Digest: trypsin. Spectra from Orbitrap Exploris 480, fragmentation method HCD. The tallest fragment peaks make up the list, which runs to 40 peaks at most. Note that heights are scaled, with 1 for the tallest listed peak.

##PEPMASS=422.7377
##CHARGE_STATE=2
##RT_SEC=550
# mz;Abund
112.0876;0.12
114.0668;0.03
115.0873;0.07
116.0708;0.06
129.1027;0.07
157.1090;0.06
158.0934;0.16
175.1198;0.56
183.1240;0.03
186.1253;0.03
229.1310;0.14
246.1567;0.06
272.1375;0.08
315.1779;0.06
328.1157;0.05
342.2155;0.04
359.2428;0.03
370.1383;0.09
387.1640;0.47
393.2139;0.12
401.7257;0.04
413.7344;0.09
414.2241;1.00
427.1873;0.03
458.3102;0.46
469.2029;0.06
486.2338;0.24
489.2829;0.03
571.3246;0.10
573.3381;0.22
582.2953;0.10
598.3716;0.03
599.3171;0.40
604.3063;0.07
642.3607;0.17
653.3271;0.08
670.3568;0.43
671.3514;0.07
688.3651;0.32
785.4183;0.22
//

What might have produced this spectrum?
1. RDDVLAR, probability 99%

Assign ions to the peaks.
112.0876 [imm(R-NH3)]; 157.1090 [y1-H2O]; 158.0934 [y1-NH3]; 175.1198 [y1]; 229.1310 [y2-NH3]; 246.1567 [y2]; 272.1375 [b2]; 342.2155 [y3-NH3]; 359.2428 [y3]; 370.1383 [b3-NH3]; 387.1640 [b3]; 413.7344 [precursor-H2O^2]; 414.2241 [precursor-NH3^2]; 458.3102 [y4]; 469.2029 [b4-NH3]; 486.2338 [b4]; 571.3246 [a5]; 573.3381 [y5]; 582.2953 [b5-NH3]; 599.3171 [b5]; 642.3607 [a6]; 653.3271 [b6-NH3]; 670.3568 [b6]; 688.3651 [y6]

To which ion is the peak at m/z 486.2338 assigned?
The peak at m/z 486.2338 comes from b4, that is, the first 4 residues (RDDV), charge 1+.

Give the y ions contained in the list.
y1, y2, y3, y4, y5 and y6.